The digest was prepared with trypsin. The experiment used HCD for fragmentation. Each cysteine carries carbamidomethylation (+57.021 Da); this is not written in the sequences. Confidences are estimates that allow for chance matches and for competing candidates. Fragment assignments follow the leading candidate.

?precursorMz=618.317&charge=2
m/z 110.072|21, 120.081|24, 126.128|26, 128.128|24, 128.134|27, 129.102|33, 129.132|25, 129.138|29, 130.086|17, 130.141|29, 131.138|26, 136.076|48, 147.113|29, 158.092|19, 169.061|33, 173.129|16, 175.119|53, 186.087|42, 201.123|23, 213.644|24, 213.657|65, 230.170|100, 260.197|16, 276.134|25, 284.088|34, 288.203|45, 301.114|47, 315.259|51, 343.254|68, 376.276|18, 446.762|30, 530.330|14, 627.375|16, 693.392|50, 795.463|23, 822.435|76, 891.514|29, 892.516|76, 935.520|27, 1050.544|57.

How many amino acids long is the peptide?
The peptide is 10 residues long.

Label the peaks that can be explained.
175.119 (y1), 288.203 (y2), 530.330 (y4), 693.392 (y5), 822.435 (y6), 935.520 (y7), 1050.544 (y8), 186.087 (b2), 301.114 (b3), 169.061 (b2-NH3), 284.088 (b3-NH3), 158.092 (a2), 136.076 (Y immonium)

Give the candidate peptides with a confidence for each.
GQDIEYIEIR
ID confidence: 99%